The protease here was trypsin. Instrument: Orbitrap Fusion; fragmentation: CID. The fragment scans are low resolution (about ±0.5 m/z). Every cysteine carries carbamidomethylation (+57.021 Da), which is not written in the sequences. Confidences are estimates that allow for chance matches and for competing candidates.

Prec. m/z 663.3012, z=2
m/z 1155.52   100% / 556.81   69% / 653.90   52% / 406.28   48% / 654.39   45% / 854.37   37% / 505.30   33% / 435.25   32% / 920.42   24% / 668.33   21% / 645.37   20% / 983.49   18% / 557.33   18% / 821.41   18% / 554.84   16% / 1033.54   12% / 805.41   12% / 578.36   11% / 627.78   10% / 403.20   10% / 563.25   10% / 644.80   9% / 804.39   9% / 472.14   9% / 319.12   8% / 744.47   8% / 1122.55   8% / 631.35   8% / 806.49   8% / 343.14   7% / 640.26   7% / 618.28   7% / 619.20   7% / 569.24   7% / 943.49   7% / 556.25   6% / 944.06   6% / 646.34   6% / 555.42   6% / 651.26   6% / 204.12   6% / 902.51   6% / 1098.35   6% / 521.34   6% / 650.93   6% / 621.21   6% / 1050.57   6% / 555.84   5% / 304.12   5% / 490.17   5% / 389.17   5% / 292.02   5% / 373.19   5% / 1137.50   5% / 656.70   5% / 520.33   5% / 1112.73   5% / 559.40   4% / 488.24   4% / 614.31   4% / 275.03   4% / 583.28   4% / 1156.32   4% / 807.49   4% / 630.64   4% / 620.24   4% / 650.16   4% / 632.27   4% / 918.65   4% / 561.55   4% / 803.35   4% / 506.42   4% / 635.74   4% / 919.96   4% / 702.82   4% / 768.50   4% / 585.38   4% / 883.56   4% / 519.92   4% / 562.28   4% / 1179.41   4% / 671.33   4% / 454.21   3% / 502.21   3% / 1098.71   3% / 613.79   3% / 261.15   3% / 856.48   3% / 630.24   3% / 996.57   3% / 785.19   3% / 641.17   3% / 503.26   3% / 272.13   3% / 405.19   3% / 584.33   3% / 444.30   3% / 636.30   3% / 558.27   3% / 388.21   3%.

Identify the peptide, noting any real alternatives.
AVGDEWYVSDGK - 99%

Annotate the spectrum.
204.12 -> y2, 319.12 -> y3, 343.14 -> b4, 388.21 -> y4-H2O, 389.17 -> y4-NH3, 406.28 -> y4, 444.30 -> a5, 454.21 -> b5-H2O, 472.14 -> b5, 488.24 -> y5-NH3, 505.30 -> y5, 506.42 -> y5 13C, 578.36 -> y10^2, 627.78 -> y11^2, 640.26 -> b6-H2O, 641.17 -> b6-H2O 13C, 653.90 -> precursor-H2O^2, 668.33 -> y6, 803.35 -> b7-H2O, 821.41 -> b7, 854.37 -> y7, 902.51 -> b8-H2O, 920.42 -> b8, 983.49 -> y8, 1122.55 -> b10, 1137.50 -> y10-H2O, 1155.52 -> y10, 1179.41 -> b11

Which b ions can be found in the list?
b4, b5, b7, b8, b10 and b11.

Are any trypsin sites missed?
Missed sites: 0.